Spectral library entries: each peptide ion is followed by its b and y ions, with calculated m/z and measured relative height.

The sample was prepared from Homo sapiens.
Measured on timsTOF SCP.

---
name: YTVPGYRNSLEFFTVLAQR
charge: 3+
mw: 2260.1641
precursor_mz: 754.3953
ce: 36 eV
peak_mz: [374.215, 487.299, 586.367, 687.415, 790.931, 949.500, 980.004, 981.552]
rel_int: [81, 36, 79, 55, 6, 77, 100, 49]
assignment: ["y3", "y4", "y5", "y6", "y13^2+", "y16^2+", "b17^2+", "y8"]

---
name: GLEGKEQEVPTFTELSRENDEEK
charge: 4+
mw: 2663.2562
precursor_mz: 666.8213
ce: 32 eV
peak_mz: [614.314, 742.373, 748.847, 773.375, 847.897, 871.416, 873.433, 897.431]
rel_int: [65, 47, 100, 47, 54, 83, 60, 59]
assignment: ["b6", "b7", "y12^2+", "b14^2+", "y14^2+", "b8", "b16^2+", "y15^2+"]

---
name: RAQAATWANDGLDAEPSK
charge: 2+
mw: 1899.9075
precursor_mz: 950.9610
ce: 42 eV
peak_mz: [331.198, 460.240, 498.278, 531.277, 599.326, 785.405, 816.410, 856.442, 1370.645]
rel_int: [87, 87, 83, 100, 82, 65, 62, 67, 33]
assignment: ["y3", "y4", "b5", "y5", "b6", "b7", "y8", "b8", "b13"]

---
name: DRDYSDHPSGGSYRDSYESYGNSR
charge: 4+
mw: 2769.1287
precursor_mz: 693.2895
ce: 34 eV
peak_mz: [272.135, 433.215, 445.175, 493.702, 537.218, 594.239, 596.279, 637.258, 667.292, 683.311, 748.824, 752.285, 812.353, 849.361, 889.344, 892.877, 898.367, 941.404, 975.417]
rel_int: [78, 38, 100, 98, 65, 75, 39, 63, 69, 99, 65, 56, 37, 66, 94, 92, 86, 81, 68]
assignment: ["b2", "y4", "b7^2+", "b8^2+", "b9^2+", "b11^2+", "y5", "b5", "y11^2+", "y6", "y12^2+", "b6", "y7", "y15^2+", "b7", "y16^2+", "b16^2+", "y17^2+", "y8"]

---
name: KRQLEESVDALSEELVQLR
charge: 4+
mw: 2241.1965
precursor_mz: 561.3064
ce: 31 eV
peak_mz: [288.203, 416.262, 485.769, 487.269, 515.330, 543.283, 543.811, 578.801, 628.414, 635.344, 655.389, 678.859, 757.457, 784.431, 871.463, 886.499, 970.532, 973.531, 1156.596, 1272.679]
rel_int: [59, 91, 60, 83, 93, 100, 40, 68, 91, 17, 35, 66, 56, 65, 17, 25, 53, 34, 33, 12]
assignment: ["y2", "y3", "b8^2+", "y8^2+", "y4", "b9^2+", "y9^2+", "b10^2+", "y5", "b11^2+", "b5", "b12^2+", "y6", "b6", "b7", "y7", "b8", "y8", "b10", "y11"]

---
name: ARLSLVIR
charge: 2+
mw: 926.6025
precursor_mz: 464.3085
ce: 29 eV
peak_mz: [228.146, 288.203, 387.271, 500.355, 541.346, 587.388, 640.414, 700.472, 753.498]
rel_int: [63, 20, 45, 49, 36, 100, 92, 63, 71]
assignment: ["b2", "y2", "y3", "y4", "b5", "y5", "b6", "y6", "b7"]

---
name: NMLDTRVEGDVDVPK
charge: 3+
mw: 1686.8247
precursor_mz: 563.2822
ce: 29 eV
peak_mz: [343.234, 359.175, 366.179, 458.261, 474.202, 557.329, 607.822, 665.336, 721.878, 729.378, 787.398, 858.420, 957.489]
rel_int: [87, 72, 100, 93, 24, 75, 83, 85, 72, 47, 8, 99, 74]
assignment: ["y3", "b3", "b6^2+", "y4", "b4", "y5", "y11^2+", "y12^2+", "y13^2+", "y7", "y14^2+", "y8", "y9"]

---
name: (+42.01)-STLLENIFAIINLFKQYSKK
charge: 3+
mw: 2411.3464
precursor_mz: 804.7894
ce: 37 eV
peak_mz: [344.182, 457.266, 800.466, 813.435, 857.009, 914.030, 978.551, 1035.093]
rel_int: [87, 74, 72, 63, 100, 98, 78, 53]
assignment: ["b3", "b4", "y13^2+", "b7", "y14^2+", "y15^2+", "y16^2+", "y17^2+"]

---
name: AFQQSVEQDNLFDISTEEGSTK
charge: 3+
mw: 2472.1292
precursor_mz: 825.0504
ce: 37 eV
peak_mz: [335.193, 347.171, 376.177, 392.214, 475.230, 476.235, 521.257, 533.749, 562.262, 607.283, 650.299, 661.330, 751.347, 790.373, 838.379, 842.389, 906.910, 918.432, 951.463, 1033.458, 1066.490, 1147.501, 1213.558, 1260.585]
rel_int: [38, 56, 43, 31, 11, 42, 36, 47, 56, 48, 41, 42, 47, 31, 100, 21, 42, 30, 28, 34, 94, 25, 6, 31]
assignment: ["y3", "b3", "y7^2+", "y4", "b4", "y9^2+", "y5", "y10^2+", "b5", "y11^2+", "y6", "b6", "y7", "b7", "y8", "y15^2+", "y16^2+", "b8", "y9", "b9", "y10", "b10", "y11", "b11"]

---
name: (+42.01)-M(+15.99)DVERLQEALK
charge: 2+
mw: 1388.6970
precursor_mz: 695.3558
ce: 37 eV
peak_mz: [260.197, 331.234, 404.149, 460.277, 533.191, 588.335, 689.292, 701.419, 802.376, 930.435, 986.563, 1059.478, 1130.515, 1200.658, 1243.599]
rel_int: [77, 93, 46, 57, 9, 36, 70, 76, 31, 70, 45, 100, 63, 57, 88]
assignment: ["y2", "y3", "b3", "y4", "b4", "y5", "b5", "y6", "b6", "b7", "y8", "b8", "b9", "y10", "b10"]

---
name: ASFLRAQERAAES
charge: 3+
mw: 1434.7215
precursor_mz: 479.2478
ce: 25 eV
peak_mz: [509.257, 530.288, 533.268, 565.799, 565.807, 575.330, 601.325, 639.333, 646.367, 665.847, 682.849, 790.369, 903.468]
rel_int: [24, 32, 11, 100, 36, 11, 20, 88, 13, 20, 62, 5, 10]
assignment: ["y9^2+", "b9^2+", "y5", "y10^2+", "b10^2+", "b5", "b11^2+", "y11^2+", "b6", "b12^2+", "y12^2+", "y7", "b8"]

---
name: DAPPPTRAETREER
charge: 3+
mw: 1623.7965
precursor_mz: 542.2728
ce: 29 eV
peak_mz: [345.680, 381.177, 433.204, 445.720, 596.807, 661.328, 671.347, 690.353, 719.873, 725.850, 935.458]
rel_int: [100, 28, 65, 86, 95, 59, 66, 55, 89, 70, 54]
assignment: ["y5^2+", "b4", "y3", "y7^2+", "b11^2+", "b12^2+", "y11^2+", "y5", "y12^2+", "b13^2+", "b9"]